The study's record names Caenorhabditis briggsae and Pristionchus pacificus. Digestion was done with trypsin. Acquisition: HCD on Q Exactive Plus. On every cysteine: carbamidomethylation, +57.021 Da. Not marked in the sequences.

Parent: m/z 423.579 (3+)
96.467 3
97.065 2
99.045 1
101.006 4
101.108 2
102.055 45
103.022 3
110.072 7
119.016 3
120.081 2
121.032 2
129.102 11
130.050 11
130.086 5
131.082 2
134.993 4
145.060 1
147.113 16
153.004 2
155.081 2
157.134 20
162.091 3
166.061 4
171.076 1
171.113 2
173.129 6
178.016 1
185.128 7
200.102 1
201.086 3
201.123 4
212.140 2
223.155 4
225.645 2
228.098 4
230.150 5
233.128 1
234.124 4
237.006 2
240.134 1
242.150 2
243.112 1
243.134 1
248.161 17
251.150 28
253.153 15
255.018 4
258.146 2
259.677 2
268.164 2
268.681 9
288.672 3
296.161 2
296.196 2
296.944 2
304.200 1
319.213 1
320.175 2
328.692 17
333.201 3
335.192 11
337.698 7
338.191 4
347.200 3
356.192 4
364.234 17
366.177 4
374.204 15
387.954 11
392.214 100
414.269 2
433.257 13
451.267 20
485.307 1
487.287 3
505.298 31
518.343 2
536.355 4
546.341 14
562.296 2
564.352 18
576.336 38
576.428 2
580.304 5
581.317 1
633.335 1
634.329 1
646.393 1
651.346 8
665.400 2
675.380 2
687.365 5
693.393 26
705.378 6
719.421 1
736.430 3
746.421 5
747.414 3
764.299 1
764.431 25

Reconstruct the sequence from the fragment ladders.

From precursor m/z 423.579 and charge 3+, the neutral mass comes to 1267.715 Da.

In the y series, reading runs from the C-terminus and begins at water plus a proton (19.018):
y1 147.113: +128.095 = K
y2 248.161: +101.048 = T
y3 335.192: +87.031 = S
y4 392.214: +57.022 = G
y5 505.298: +113.084 = L/I
y6 576.336: +71.038 = A
y7 705.378: +129.042 = E
Beyond the last y ion, up to the whole peptide (MH+): 563.34 = unidentified residues

The b-ion series, read from the N-terminus, with a start of 1.007 (one proton):
b2 251.150: +250.143 = a mass that would fit H + L/I
b3 364.234: +113.084 = L/I
b4 451.267: +87.033 = S
b5 564.352: +113.085 = L/I
b6 693.393: +129.041 = E
b7 764.431: +71.038 = A

The steps fix [250.143]LSLEALGSTK, where a mass stands for residues that they leave open. Each L may be isoleucine.

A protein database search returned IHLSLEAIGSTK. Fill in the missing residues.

250.143 Da is IH, whose residues add up to 250.143.
Whole peptide: calculated 1267.714 Da, measured 1267.715.

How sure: 0.99
Marked peaks: 147.113 y1, 248.161 y2, 335.192 y3, 392.214 y4, 505.298 y5, 253.153 y5 2+, 576.336 y6, 288.672 y6 2+, 705.378 y7, 251.150 b2, 364.234 b3, 451.267 b4, 564.352 b5, 693.393 b6, 347.200 b6 2+, 764.431 b7, 129.102 y1-H2O, 130.086 y1-NH3, 230.150 y2-H2O, 374.204 y4-H2O, 487.287 y5-H2O, 687.365 y7-H2O, 433.257 b4-H2O, 546.341 b5-H2O, 675.380 b6-H2O, 338.191 b6-H2O 2+, 746.421 b7-H2O, 223.155 a2, 536.355 a5, 665.400 a6, 736.430 a7, 145.060 GS internal, 157.134 AI-CO internal, 171.113 IG internal, 173.129 LS-CO internal, 185.128 AI internal, 201.086 EA internal, 201.123 LS internal, 240.134 IGS-H2O internal, 242.150 AIG internal, 243.134 LE internal, 258.146 IGS internal, 101.108 K immonium, 102.055 E immonium, 110.072 H immonium